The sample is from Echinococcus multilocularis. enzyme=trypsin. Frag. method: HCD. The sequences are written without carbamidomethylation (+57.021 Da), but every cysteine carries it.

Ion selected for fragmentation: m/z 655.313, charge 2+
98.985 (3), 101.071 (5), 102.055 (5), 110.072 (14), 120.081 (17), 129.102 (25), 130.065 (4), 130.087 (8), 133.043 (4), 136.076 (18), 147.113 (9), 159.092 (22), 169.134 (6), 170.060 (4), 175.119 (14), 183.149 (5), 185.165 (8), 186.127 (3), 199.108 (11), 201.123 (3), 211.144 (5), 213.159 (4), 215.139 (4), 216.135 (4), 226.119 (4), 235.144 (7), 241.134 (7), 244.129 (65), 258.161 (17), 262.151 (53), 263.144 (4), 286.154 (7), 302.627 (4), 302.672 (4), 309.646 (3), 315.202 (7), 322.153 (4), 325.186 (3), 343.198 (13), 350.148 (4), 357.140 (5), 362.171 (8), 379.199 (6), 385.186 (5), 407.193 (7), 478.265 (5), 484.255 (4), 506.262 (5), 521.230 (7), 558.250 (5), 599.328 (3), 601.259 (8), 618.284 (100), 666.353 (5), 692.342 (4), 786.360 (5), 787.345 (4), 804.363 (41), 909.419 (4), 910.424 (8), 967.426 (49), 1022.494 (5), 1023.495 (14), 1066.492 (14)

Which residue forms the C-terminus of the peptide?
R, arginine.

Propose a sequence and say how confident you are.
SGVVYWPGSDSR - 0.99

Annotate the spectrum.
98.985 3 unknown
101.071 5 unknown
102.055 5 unknown
110.072 14 unknown
120.081 17 unknown
129.102 25 unknown
130.065 4 unknown
130.087 8 unknown
133.043 4 unknown
136.076 18 imm(Y)
147.113 9 unknown
159.092 22 imm(W)
169.134 6 unknown
170.060 4 unknown
175.119 14 y1+
183.149 5 unknown
185.165 8 unknown
186.127 3 unknown
199.108 11 unknown
201.123 3 unknown
211.144 5 unknown
213.159 4 unknown
215.139 4 unknown
216.135 4 a3+
226.119 4 b3-H2O+
235.144 7 unknown
241.134 7 unknown
244.129 65 b3+
258.161 17 unknown
262.151 53 y2+
263.144 4 unknown
286.154 7 unknown
302.627 4 unknown
302.672 4 unknown
309.646 3 y6++
315.202 7 a4+
322.153 4 internal YW-CO
325.186 3 b4-H2O+
343.198 13 b4+
350.148 4 internal YW
357.140 5 internal PGSD
362.171 8 unknown
379.199 6 unknown
385.186 5 unknown
407.193 7 unknown
478.265 5 a5+
484.255 4 unknown
506.262 5 b5+
521.230 7 y5+
558.250 5 unknown
599.328 3 unknown
601.259 8 y6-NH3+
618.284 100 y6+
666.353 5 unknown
692.342 4 b6+
786.360 5 y7-H2O+
787.345 4 unknown
804.363 41 y7+
909.419 4 unknown
910.424 8 unknown
967.426 49 y8+
1022.494 5 unknown
1023.495 14 unknown
1066.492 14 y9+

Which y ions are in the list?
y1, y2, y5, y6, y7, y8 and y9.

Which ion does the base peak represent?
mz=618.284; ion=y6+; description=the last 6 residues (PGSDSR), charge 1+

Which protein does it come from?
Ectonucleotide pyrophosphatase:phosphodiesterase (EmuJ_001135700, A0A068YFN2), residues 154 to 165.

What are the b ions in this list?
b3, b4, b5 and b6.